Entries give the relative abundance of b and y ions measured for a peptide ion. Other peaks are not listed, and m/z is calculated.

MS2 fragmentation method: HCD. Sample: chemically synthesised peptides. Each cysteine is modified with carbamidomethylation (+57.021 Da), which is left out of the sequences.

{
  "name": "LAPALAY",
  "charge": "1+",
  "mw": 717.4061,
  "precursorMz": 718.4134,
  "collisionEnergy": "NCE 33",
  "peak_list": [[182.0812, 60, "y1"], [185.1284, 160, "b2"], [253.1183, 70, "y2"], [282.1812, 1000, "b3"], [353.2183, 810, "b4"], [366.2024, 80, "y3"], [437.2395, 20, "y4"], [466.3024, 170, "b5"], [534.2922, 390, "y5"], [537.3395, 60, "b6"]]
}

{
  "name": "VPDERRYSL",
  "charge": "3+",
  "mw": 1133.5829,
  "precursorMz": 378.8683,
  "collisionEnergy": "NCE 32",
  "peak_list": [[132.1019, 60, "y1"], [219.1339, 50, "y2"], [347.7034, 150, "y5++"], [412.2247, 1000, "y6++"], [469.7382, 290, "y7++"], [518.2645, 750, "y8++"], [538.2984, 30, "y4"]]
}

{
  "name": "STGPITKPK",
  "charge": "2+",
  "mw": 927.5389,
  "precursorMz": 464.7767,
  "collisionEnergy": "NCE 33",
  "peak_list": [[147.1128, 540, "y1"], [189.0870, 370, "b2"], [244.1656, 1000, "y2"], [342.2262, 670, "y6++"], [370.7369, 670, "y7++"], [372.2605, 250, "y3"], [473.3082, 620, "y4"], [586.3923, 500, "y5"], [683.4450, 520, "y6"], [740.4665, 830, "y7"]]
}

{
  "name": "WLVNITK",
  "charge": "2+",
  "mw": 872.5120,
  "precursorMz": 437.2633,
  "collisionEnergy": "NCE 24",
  "peak_list": [[147.1128, 81, "y1"], [248.1605, 121, "y2"], [300.1707, 222, "b2"], [361.2445, 40, "y3"], [399.2391, 20, "b3"], [475.2875, 172, "y4"], [574.3559, 1000, "y5"], [687.4399, 636, "y6"]]
}

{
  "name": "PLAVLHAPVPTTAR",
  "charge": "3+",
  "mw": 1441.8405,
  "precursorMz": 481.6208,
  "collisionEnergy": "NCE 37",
  "peak_list": [[175.1190, 150, "y1"], [211.1441, 160, "b2"], [273.1557, 110, "y5++"], [282.1812, 220, "b3"], [316.2000, 300, "b6++"], [347.2037, 50, "y3"], [351.7185, 80, "b7++"], [381.2496, 310, "b4"], [400.2449, 30, "b8++"], [448.2514, 110, "y4"], [475.2643, 40, "y9++"], [494.3337, 210, "b5"], [545.3042, 870, "y5"], [631.3926, 40, "b6"], [644.3726, 70, "y6"], [702.4297, 60, "b7"], [741.4254, 1000, "y7"], [812.4625, 300, "y8"], [949.5214, 110, "y9"], [1062.6055, 30, "y10"]]
}

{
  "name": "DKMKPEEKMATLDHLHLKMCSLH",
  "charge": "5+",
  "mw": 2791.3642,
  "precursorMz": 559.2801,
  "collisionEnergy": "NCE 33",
  "peak_list": [[156.0768, 1000, "y1"], [244.1292, 130, "b2"], [269.1608, 60, "y2"], [324.1356, 30, "y5++"], [342.5055, 30, "y8+++"], [356.1928, 50, "y3"], [375.1697, 90, "b3"], [380.2002, 20, "y9+++"], [388.1831, 50, "y6++"], [425.8865, 110, "y10+++"], [444.7251, 40, "y7++"], [464.2288, 30, "y11+++"], [493.7524, 40, "b8++"], [501.9235, 20, "y12+++"], [503.2646, 50, "b4"], [506.5828, 10, "b13+++"], [513.2546, 170, "y8++"], [516.2235, 90, "y4"], [535.6060, 40, "y13+++"], [552.2691, 60, "b14+++"], [559.2851, 450, "y14+++"], [569.7966, 80, "y9++"], [594.7912, 30, "b10++"], [602.9653, 30, "y15+++"], [635.6501, 20, "b16+++"], [638.3261, 110, "y10++"], [645.3151, 20, "b11++"], [645.6636, 20, "y16+++"], [647.2640, 100, "y5"], [673.3448, 10, "b17+++"], [695.8395, 60, "y11++"], [701.8571, 30, "b12++"], [729.3600, 30, "b6"], [752.3816, 60, "y12++"], [759.3705, 40, "b13++"], [764.0429, 120, "y19+++"], [775.3589, 60, "y6"], [802.9055, 60, "y13++"], [827.9000, 20, "b14++"], [838.4240, 50, "y14++"], [858.4026, 20, "b7"], [884.4420, 20, "b15++"], [888.4430, 30, "y7"], [903.9442, 20, "y15++"], [1025.5020, 30, "y8"]]
}

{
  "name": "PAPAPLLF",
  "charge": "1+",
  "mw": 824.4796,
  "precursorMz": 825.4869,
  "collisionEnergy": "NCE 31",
  "peak_list": [[169.0972, 470, "b2"], [266.1499, 370, "b3"], [279.1703, 180, "y2"], [337.1870, 500, "b4"], [434.2398, 100, "b5"], [489.3072, 1000, "y4"], [547.3239, 130, "b6"], [657.3970, 440, "y6"], [660.4079, 160, "b7"]]
}

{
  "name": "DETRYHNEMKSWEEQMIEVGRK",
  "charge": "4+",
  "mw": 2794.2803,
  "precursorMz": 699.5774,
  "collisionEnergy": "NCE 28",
  "peak_list": [[147.1128, 80, "y1"], [230.1555, 27, "y4++"], [245.0768, 27, "b2"], [294.6768, 67, "y5++"], [351.2189, 160, "y6++"], [360.2354, 173, "y3"], [401.6776, 67, "b6++"], [416.7391, 93, "y7++"], [458.6990, 107, "b7++"], [459.3038, 373, "y4"], [480.7684, 80, "y8++"], [502.2256, 27, "b4"], [523.2203, 213, "b8++"], [526.5649, 27, "b12+++"], [545.2897, 27, "y9++"], [569.5791, 27, "b13+++"], [584.2920, 40, "y14+++"], [588.3464, 1000, "y5"], [588.7405, 53, "b9++"], [609.8110, 40, "y10++"], [612.5933, 160, "b14+++"], [652.7880, 107, "b10++"], [655.2795, 440, "b15+++"], [696.3041, 67, "b11++"], [701.4304, 693, "y6"], [746.3666, 107, "y12++"], [789.3437, 40, "b12++"], [802.3478, 80, "b6"], [810.4141, 107, "y13++"], [832.4709, 347, "y7"], [851.0775, 40, "y20+++"], [853.8650, 107, "b13++"], [875.9344, 67, "y14++"], [916.3907, 40, "b7"], [918.3863, 293, "b14++"], [960.5295, 40, "y8"], [982.4156, 493, "b15++"], [1045.4333, 67, "b8"], [1047.9358, 293, "b16++"], [1104.4779, 53, "b17++"], [1176.4739, 53, "b9"]]
}